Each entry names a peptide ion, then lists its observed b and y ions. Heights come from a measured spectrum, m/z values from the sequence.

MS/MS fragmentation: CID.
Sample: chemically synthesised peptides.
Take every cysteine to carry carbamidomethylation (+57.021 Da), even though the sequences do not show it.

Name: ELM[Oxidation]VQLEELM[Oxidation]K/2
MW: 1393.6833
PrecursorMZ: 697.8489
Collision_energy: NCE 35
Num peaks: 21
389.704 1 y(6)++
390.169 12 b(3)
407.232 20 y(3)
453.734 1 y(7)++
489.238 8 b(4)
503.268 1 y(8)++
536.275 70 y(4)
576.786 22 y(9)++
617.296 11 b(5)
633.328 5 y(10)++
665.317 98 y(5)
730.380 17 b(6)
778.401 100 y(6)
859.423 20 b(7)
906.460 88 y(7)
988.466 10 b(8)
1005.529 50 y(8)
1101.550 7 b(9)
1152.564 8 y(9)
1248.585 13 b(10)
1265.648 1 y(10)

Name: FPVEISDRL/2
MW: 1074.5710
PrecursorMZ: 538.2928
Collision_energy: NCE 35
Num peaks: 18
245.128 18 b(2)
288.203 8 y(2)
302.177 1 y(5)++
344.197 5 b(3)
403.230 11 y(3)
416.232 11 y(7)++
464.759 64 y(8)++
472.745 100 b(8)++
473.239 51 b(4)
490.262 31 y(4)
586.324 8 b(5)
603.346 26 y(5)
673.356 4 b(6)
732.389 38 y(6)
788.383 3 b(7)
831.457 32 y(7)
928.510 3 y(8)
944.484 6 b(8)

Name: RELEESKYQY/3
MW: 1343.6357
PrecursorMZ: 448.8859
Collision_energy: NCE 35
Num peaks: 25
143.579 1 b(2)++
182.081 17 y(1)
200.121 1 b(3)++
264.642 5 b(4)++
286.151 2 b(2)
301.153 1 y(4)++
310.140 1 y(2)
329.164 5 b(5)++
344.669 4 y(5)++
372.680 2 b(6)++
399.235 12 b(3)
409.190 3 y(6)++
473.203 2 y(3)
518.259 3 b(8)++
528.278 12 b(4)
582.288 100 b(9)++
594.775 1 y(9)++
601.298 3 y(4)
657.320 4 b(5)
688.330 7 y(5)
744.352 1 b(6)
817.373 3 y(6)
872.447 1 b(7)
946.415 1 y(7)
1035.510 1 b(8)

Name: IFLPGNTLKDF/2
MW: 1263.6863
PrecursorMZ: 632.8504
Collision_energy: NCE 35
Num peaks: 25
261.160 42 b(2)
281.113 4 y(2)
312.174 1 y(5)++
369.195 1 y(6)++
374.244 24 b(3)
409.208 8 y(3)
446.232 11 y(8)++
471.297 1 b(4)
492.797 1 b(9)++
502.774 34 y(9)++
522.292 4 y(4)
528.318 1 b(5)
550.311 12 b(10)++
576.308 3 y(10)++
623.340 20 y(5)
642.361 1 b(6)
737.383 1 y(6)
743.409 2 b(7)
794.404 3 y(7)
856.493 6 b(8)
891.457 100 y(8)
984.588 8 b(9)
1004.541 25 y(9)
1099.615 3 b(10)
1151.609 2 y(10)

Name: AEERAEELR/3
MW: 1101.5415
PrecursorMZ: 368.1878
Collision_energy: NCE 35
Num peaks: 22
175.119 2 y(1)
201.087 19 b(2)
209.126 1 y(3)++
243.619 1 b(4)++
279.138 1 b(5)++
288.203 3 y(2)
309.166 1 y(5)++
330.130 3 b(3)
343.659 3 b(6)++
387.217 12 y(6)++
408.180 3 b(7)++
417.246 3 y(3)
451.738 100 y(7)++
464.722 1 b(8)++
486.231 6 b(4)
516.259 17 y(8)++
546.288 1 y(4)
557.268 1 b(5)
617.325 1 y(5)
686.310 1 b(6)
773.426 1 y(6)
815.353 1 b(7)

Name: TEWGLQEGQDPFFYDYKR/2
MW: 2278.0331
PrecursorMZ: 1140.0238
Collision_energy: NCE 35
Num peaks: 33
417.177 2 b(3)
466.277 96 y(3)
474.198 9 b(4)
581.304 22 y(4)
587.282 11 b(5)
715.341 11 b(6)
718.336 3 y(11)++
744.367 38 y(5)
844.384 23 b(7)
846.886 7 y(13)++
891.436 37 y(6)
901.405 6 b(8)
903.428 14 y(14)++
931.939 20 y(15)++
1029.464 12 b(9)
1038.504 10 y(7)
1052.968 1 b(17)++
1089.500 7 y(17)++
1135.557 6 y(8)
1144.491 6 b(10)
1241.543 1 b(11)
1250.584 57 y(9)
1378.643 12 y(10)
1388.612 7 b(12)
1435.664 100 y(11)
1535.680 11 b(13)
1564.707 47 y(12)
1692.765 18 y(13)
1698.743 5 b(14)
1805.849 3 y(14)
1813.770 17 b(15)
1862.871 5 y(15)
1976.834 2 b(16)

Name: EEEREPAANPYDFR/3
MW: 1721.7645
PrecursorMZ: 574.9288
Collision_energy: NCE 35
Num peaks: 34
161.597 1 y(2)++
175.119 2 y(1)
219.111 1 y(3)++
259.092 3 b(2)
322.187 22 y(2)
337.143 1 b(5)++
349.169 70 y(5)++
388.135 1 b(3)
406.190 47 y(6)++
421.188 2 b(7)++
437.214 7 y(3)
441.709 20 y(7)++
456.707 11 b(8)++
477.227 1 y(8)++
513.728 46 b(9)++
590.275 2 y(10)++
600.278 10 y(4)
643.786 1 b(11)++
668.326 8 y(11)++
673.279 3 b(5)
697.330 100 y(5)
701.299 20 b(12)++
732.847 9 y(12)++
770.332 1 b(6)
797.368 1 y(13)++
811.373 22 y(6)
841.369 6 b(7)
882.410 8 y(7)
912.406 6 b(8)
953.448 1 y(8)
1026.449 8 b(9)
1050.500 1 y(9)
1123.501 1 b(10)
1179.543 1 y(10)

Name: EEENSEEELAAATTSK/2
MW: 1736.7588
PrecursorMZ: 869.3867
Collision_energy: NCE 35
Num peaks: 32
259.092 1 b(2)
335.193 16 y(3)
388.135 4 b(3)
436.240 60 y(4)
446.243 1 y(9)++
502.178 4 b(4)
507.277 63 y(5)
575.285 1 y(11)++
578.314 100 y(6)
589.210 9 b(5)
618.801 1 y(12)++
649.352 88 y(7)
675.823 1 y(13)++
718.253 10 b(6)
740.344 12 y(14)++
762.436 44 y(8)
804.865 2 y(15)++
847.295 9 b(7)
891.478 41 y(9)
976.338 9 b(8)
1020.521 66 y(10)
1089.422 17 b(9)
1149.563 33 y(11)
1160.459 31 b(10)
1231.496 26 b(11)
1236.595 28 y(12)
1302.533 25 b(12)
1350.638 15 y(13)
1403.581 12 b(13)
1479.681 9 y(14)
1504.629 2 b(14)
1591.661 1 b(15)

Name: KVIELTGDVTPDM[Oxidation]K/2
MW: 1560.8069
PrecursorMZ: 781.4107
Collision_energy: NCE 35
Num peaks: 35
228.171 1 b(2)
294.148 26 y(2)
341.255 6 b(3)
371.229 2 b(7)++
409.175 7 y(3)
411.189 3 y(7)++
470.297 10 b(4)
478.277 3 b(9)++
490.224 6 y(9)++
506.228 72 y(4)
528.800 3 b(10)++
546.766 7 y(10)++
577.327 11 b(11)++
583.381 19 b(5)
607.276 35 y(5)
611.287 2 y(11)++
667.829 11 y(12)++
684.429 26 b(6)
706.344 33 y(6)
708.358 10 b(13)++
717.363 37 y(13)++
741.451 20 b(7)
821.371 8 y(7)
856.477 37 b(8)
878.392 36 y(8)
955.546 42 b(9)
979.440 48 y(9)
1056.594 100 b(10)
1092.524 26 y(10)
1153.646 2 b(11)
1221.567 17 y(11)
1268.673 62 b(12)
1334.651 26 y(12)
1415.709 14 b(13)
1433.719 16 y(13)

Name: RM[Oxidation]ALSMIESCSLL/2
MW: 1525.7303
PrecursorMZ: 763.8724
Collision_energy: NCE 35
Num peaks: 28
245.186 4 y(2)
304.144 2 b(2)
332.218 4 y(3)
375.181 3 b(3)
410.214 2 b(7)++
474.736 6 b(8)++
488.265 15 b(4)
492.249 5 y(4)
518.252 19 b(9)++
575.297 13 b(5)
579.281 22 y(5)
598.267 13 b(10)++
641.783 47 b(11)++
698.325 100 b(12)++
706.337 27 b(6)
708.323 35 y(6)
819.422 49 b(7)
821.407 18 y(7)
948.464 42 b(8)
952.448 6 y(8)
1035.496 13 b(9)
1039.480 13 y(9)
1152.564 4 y(10)
1195.527 15 b(10)
1223.601 3 y(11)
1282.559 13 b(11)
1370.636 1 y(12)
1395.643 1 b(12)

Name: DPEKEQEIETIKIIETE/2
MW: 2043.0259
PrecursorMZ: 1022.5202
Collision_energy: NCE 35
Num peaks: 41
342.130 2 b(3)
378.151 1 y(3)
470.225 1 b(4)
485.230 1 b(8)++
491.235 1 y(4)
538.298 1 y(9)++
549.751 1 b(9)++
599.267 1 b(5)
600.275 1 b(10)++
604.319 1 y(5)
656.817 1 b(11)++
659.361 1 y(11)++
723.390 1 y(12)++
727.326 2 b(6)
732.414 15 y(6)
777.406 5 b(13)++
787.912 1 y(13)++
833.949 8 b(14)++
845.498 3 y(7)
851.959 8 y(14)++
856.368 4 b(7)
898.470 12 b(15)++
916.480 4 y(15)++
946.546 8 y(8)
948.994 9 b(16)++
965.007 100 y(16)++
969.452 8 b(8)
1075.588 6 y(9)
1098.495 7 b(9)
1188.672 4 y(10)
1199.543 3 b(10)
1312.627 16 b(11)
1317.715 2 y(11)
1440.722 2 b(12)
1445.773 2 y(12)
1553.806 4 b(13)
1574.816 2 y(13)
1666.890 3 b(14)
1702.911 1 y(14)
1795.932 1 b(15)
1831.953 1 y(15)

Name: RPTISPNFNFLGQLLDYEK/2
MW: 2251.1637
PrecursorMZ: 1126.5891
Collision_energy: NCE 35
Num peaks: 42
355.209 2 b(3)
439.219 64 y(3)
468.293 12 b(4)
514.270 5 b(9)++
554.246 41 y(4)
555.325 36 b(5)
613.327 2 y(10)++
644.346 5 b(11)++
652.378 3 b(6)
667.330 32 y(5)
670.348 2 y(11)++
672.857 7 b(12)++
736.886 15 b(13)++
743.882 1 y(12)++
766.421 14 b(7)
780.414 38 y(6)
793.428 32 b(14)++
849.430 2 y(14)++
908.472 6 y(7)
913.489 26 b(8)
949.488 5 y(16)++
965.494 67 y(8)
989.015 13 b(17)++
1027.532 34 b(9)
1048.539 6 y(18)++
1078.578 28 y(9)
1174.600 41 b(10)
1225.646 18 y(10)
1287.684 100 b(11)
1339.689 16 y(11)
1344.706 26 b(12)
1472.765 48 b(13)
1486.758 9 y(12)
1585.849 39 b(14)
1600.801 2 y(13)
1697.853 13 y(14)
1698.933 61 b(15)
1784.885 10 y(15)
1813.960 79 b(16)
1897.969 2 y(16)
1977.023 11 b(17)
1999.017 8 y(17)

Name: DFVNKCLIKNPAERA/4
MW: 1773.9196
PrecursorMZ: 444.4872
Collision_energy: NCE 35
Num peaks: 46
188.103 1 y(3)++
246.156 1 y(2)
262.480 1 y(7)+++
263.103 9 b(2)
272.148 5 y(5)++
300.175 1 y(8)+++
302.658 1 b(5)++
329.169 1 y(6)++
337.870 1 y(9)+++
362.171 2 b(3)
375.199 22 y(3)
382.673 2 b(6)++
391.213 3 y(10)+++
393.217 3 y(7)++
439.215 1 b(7)++
443.904 1 b(11)+++
446.236 1 y(4)
449.759 3 y(8)++
467.583 9 b(12)+++
471.926 20 y(12)+++
476.214 1 b(4)
495.758 1 b(8)++
504.949 100 y(13)+++
506.301 7 y(9)++
510.598 1 b(13)+++
543.289 3 y(5)
553.971 2 y(14)+++
559.805 6 b(9)++
562.631 2 b(14)+++
586.316 3 y(10)++
604.309 1 b(5)
616.826 31 b(10)++
650.364 1 y(11)++
657.331 2 y(6)
665.353 1 b(11)++
707.385 1 y(12)++
764.340 1 b(6)
765.393 1 b(13)++
785.426 1 y(7)
830.454 1 y(14)++
843.443 1 b(14)++
877.424 1 b(7)
898.510 1 y(8)
990.508 1 b(8)
1011.595 1 y(9)
1118.603 1 b(9)